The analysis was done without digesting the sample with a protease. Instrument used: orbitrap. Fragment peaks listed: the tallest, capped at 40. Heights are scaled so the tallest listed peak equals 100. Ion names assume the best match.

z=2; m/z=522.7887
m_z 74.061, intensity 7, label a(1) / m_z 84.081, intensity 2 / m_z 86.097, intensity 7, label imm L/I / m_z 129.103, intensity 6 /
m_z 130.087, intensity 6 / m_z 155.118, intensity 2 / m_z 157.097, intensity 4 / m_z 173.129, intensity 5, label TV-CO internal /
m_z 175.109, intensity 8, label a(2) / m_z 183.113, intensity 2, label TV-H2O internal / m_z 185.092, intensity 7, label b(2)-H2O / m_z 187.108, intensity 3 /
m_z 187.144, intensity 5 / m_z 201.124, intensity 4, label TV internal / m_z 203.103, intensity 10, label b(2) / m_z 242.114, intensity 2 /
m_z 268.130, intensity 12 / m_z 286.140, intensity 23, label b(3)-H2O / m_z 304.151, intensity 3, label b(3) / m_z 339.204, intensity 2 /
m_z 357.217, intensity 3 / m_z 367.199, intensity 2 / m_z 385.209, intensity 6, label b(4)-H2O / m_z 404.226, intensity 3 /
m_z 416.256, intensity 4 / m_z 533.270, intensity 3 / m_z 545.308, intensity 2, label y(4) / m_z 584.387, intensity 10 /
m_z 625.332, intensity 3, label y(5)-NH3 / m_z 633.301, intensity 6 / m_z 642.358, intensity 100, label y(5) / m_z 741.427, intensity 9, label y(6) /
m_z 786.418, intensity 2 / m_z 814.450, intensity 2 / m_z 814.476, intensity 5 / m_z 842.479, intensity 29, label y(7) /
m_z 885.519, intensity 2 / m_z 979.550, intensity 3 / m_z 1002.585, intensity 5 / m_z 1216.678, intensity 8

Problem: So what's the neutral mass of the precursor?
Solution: M = (m/z − 1.00728) × 2 = 1043.563 Da.

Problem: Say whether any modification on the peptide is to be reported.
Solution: No, none.

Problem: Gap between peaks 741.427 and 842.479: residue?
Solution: The separation is 101.052, consistent with threonine (T) at residue mass 101.048.

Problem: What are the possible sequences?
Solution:
#1 TTTVPEIQR, probability 0.99

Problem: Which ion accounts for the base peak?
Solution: Peak m/z 642.358 -> y(5): the last 5 residues (PEIQR), charge 1+.